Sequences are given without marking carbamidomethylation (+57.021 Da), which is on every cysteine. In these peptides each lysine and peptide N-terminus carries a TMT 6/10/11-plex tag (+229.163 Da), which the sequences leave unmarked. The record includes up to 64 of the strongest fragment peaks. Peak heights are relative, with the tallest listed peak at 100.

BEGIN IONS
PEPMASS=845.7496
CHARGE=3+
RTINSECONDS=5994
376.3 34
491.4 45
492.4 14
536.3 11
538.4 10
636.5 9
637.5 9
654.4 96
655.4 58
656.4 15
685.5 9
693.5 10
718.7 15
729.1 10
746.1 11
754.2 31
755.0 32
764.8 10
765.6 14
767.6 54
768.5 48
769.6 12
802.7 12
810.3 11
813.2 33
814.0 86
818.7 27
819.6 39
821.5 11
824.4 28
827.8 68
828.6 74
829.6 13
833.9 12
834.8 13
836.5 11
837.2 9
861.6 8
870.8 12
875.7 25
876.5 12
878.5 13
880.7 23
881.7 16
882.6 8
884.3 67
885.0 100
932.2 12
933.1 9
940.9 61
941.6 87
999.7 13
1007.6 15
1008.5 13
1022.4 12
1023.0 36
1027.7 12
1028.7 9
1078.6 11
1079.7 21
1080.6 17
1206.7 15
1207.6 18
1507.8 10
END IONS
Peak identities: y1 +K at 376.3; y2 +D at 491.4; y3 +Y at 654.4; y4 +L at 767.6; y5 +I at 880.7; y6 +M[+15.9949] at 1027.7; y10++ at 729.1; y11++ +A at 764.8; b4 at 693.5; b6 +GQ at 878.5; b7 +E at 1007.6; b8 +A at 1078.6; b9 +Q at 1206.7; b11++ +N[+0.9840]D at 718.7; b12 +A at 1507.8; b12++ at 754.2; b13++ +M[+15.9949] at 827.8; b15++ +IL at 940.9; b16++ +Y at 1022.4; y3-H2O at 636.5; b14-H2O++ at 875.7; b15-H2O++ at 932.2; b14++ or y13-H2O++ at 884.3; y2 iso1 at 492.4; y5 iso1 at 881.7; y6 iso1 at 1028.7
First choice: GQYDGQEAQN[+0.9840]DAM[+15.9949]ILYDK via the M+1 peak - 40% / GQYDGQEAQNDAM[+15.9949]ILYDK via the M+2 peak - 30% / GQYDGQEAQ[+0.9840]NDAM[+15.9949]ILYDK via the M+1 peak - 20%
The extra dalton could be deamidation or an isotope peak.
From protein: A-kinase anchor protein 10, mitochondrial (AKAP10, O43572)
Species: Homo sapiens
Observed mass: 2534.227 Da (M+1 peak)

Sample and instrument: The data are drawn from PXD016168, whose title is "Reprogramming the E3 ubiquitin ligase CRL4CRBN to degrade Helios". Sample: Homo sapiens. Recorded for this sample: run type: fraction series; strain: Jurkat; material: cells; health: T-cell acute lymphoblastic leukemia cell line; time: 4 hours; tmt channels: vehicle (DMSO) x3, ALV1 1 µM, ALV2 1 µM; fraction: 12. The protease used was trypsin. Fragment spectra were generated by CID and measured on Orbitrap Fusion Lumos. Fragments were measured at unit resolution, so match them within 0.5 m/z.